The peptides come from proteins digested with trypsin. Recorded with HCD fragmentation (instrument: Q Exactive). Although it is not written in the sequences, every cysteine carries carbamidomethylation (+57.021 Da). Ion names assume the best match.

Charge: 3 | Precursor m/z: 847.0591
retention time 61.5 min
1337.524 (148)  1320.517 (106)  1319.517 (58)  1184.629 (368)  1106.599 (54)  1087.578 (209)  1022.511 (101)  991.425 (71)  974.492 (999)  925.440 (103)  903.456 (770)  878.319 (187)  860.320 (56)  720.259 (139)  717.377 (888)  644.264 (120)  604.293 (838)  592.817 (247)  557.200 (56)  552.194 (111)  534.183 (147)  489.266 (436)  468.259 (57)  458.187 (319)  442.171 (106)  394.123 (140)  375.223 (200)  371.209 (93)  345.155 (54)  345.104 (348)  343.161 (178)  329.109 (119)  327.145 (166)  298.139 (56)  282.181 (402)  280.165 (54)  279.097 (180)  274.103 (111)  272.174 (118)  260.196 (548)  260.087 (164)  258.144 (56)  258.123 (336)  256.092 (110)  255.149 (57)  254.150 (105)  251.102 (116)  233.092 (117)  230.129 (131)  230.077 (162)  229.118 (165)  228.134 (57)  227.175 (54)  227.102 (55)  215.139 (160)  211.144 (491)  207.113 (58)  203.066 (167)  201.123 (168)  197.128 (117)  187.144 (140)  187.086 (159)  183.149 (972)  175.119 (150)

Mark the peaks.
183.15 int PI-CO, 187.14 int TI-CO, 197.13 int TI-H2O, 201.12 int IS, 203.07 int SD, 211.14 int PI, 215.14 int TI, 229.12 int LD, 230.08 int DN, 230.13 int AW-CO, 251.10 a2, 256.09 int DGT-H2O, 258.12 int AW, 260.09 int SDG, 260.20 y2, 274.10 int DGT, 279.10 b2, 282.18 int PIA, 327.15 int GTW-H2O, 343.16 int LDN, 345.10 int DND, 345.16 int GTW, 371.21 int IAW, 375.22 y3, 394.12 b3, 458.19 int LDND, 468.26 int PIAW, 489.27 y4, 534.18 b5-H2O, 552.19 b5, 592.82 y10++, 604.29 y5, 717.38 y6, 720.26 b6-H2O, 903.46 y7, 974.49 y8, 1087.58 y9, 1184.63 y10, 1337.52 b13-H2O

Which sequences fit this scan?
YDDGTWGTISDGSPIAWLDNDLK, 0.99

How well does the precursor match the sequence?
+0.2 ppm, based on a calculated m/z of 847.0590.

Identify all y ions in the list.
y2, y3, y4, y5, y6, y7, y8, y9 and y10.

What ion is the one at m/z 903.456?
m/z: 903.456 | Ion: y7 | Description: the last 7 residues (WLDNDLK), charge 1+